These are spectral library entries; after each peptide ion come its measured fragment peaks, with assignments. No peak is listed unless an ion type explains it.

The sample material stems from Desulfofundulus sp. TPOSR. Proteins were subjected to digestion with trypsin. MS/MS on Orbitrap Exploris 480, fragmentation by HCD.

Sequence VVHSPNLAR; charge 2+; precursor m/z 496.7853
110.072 60 Imm-H
112.088 12 Imm-R-NH3
129.114 4 Imm-R
158.094 12 y1-NH3
171.150 24 a2
175.120 100 y1
197.105 12 int(HS-CO)
199.145 6 b2
225.098 21 int(HS)
237.135 5 int(VH)
246.158 13 y2
336.205 16 b3
342.215 8 y3-NH3
359.239 5 y3
388.713 46 y7-H2O^2+
397.718 66 y7^2+
438.243 7 y8-H2O^2+
447.253 6 y8^2+
570.339 55 y5
639.355 5 y6-H2O
657.370 70 y6
794.430 45 y7
Match probability: 99%

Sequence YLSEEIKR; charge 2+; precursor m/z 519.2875
136.076 49 Imm-Y
175.120 9 y1
217.085 1 int(SE)
249.161 49 a2
277.155 12 b2
303.217 2 y2
337.695 1 y5^2+
346.128 2 int(SEE)
364.190 2 b3
372.211 1 y6-H2O^2+
381.213 10 y6^2+
416.300 5 y3
437.755 9 y7^2+
510.283 4 precursor-H2O^2+
510.775 4 precursor-NH3^2+
545.343 10 y4
674.386 11 y5
743.406 3 y6-H2O
761.418 100 y6
874.504 15 y7
Match probability: 99%

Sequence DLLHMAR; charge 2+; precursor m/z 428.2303
110.072 23 Imm-H
158.093 3 y1-NH3
175.120 13 y1
201.124 69 a2
223.157 3 int(LH-CO)
229.119 33 b2
246.157 11 y2
251.152 8 int(LH)
257.633 66 y4^2+
269.109 5 int(HM)
314.175 34 y5^2+
360.171 2 y3-NH3
364.235 2 int(LLH)
370.717 9 y6^2+
377.198 44 y3
419.225 2 precursor-H2O^2+
419.717 4 precursor-NH3^2+
451.271 3 a4
479.262 4 b4
497.233 5 y4-NH3
514.257 100 y4
610.315 4 y5-NH3
627.342 60 y5
Match probability: 99%